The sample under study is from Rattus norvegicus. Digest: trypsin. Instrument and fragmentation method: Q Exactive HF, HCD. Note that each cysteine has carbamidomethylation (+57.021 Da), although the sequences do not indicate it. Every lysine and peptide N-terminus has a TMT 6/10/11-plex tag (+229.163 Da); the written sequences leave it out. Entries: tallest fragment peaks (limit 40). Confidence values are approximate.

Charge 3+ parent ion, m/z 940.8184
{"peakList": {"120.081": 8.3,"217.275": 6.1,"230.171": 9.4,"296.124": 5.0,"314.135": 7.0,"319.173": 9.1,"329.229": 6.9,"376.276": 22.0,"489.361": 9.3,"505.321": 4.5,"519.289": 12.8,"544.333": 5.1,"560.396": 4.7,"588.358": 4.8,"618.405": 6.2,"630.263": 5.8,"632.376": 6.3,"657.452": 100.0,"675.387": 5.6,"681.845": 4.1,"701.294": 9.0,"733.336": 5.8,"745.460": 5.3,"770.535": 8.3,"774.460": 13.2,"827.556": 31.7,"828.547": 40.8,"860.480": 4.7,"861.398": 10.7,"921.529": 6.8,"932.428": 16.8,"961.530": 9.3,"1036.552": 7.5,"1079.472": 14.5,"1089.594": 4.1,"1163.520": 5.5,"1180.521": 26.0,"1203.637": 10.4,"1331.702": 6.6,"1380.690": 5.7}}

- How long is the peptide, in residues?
  22 residues in total.

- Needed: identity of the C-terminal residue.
  Lysine, symbol K.

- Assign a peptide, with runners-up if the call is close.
  #1 QDMEQAM[+15.9949]TPSEMANALGLPALK	99%

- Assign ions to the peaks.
  230.171 -> cleaved tag; 296.124 -> int(PSE-H2O); 314.135 -> int(PSE); 329.229 -> y4 2+; 376.276 -> y1; 489.361 -> y2; 560.396 -> y3; 657.452 -> y4; 733.336 -> b4; 770.535 -> y5; 827.556 -> y6; 861.398 -> b5; 932.428 -> b6; 1079.472 -> b7; 1180.521 -> b8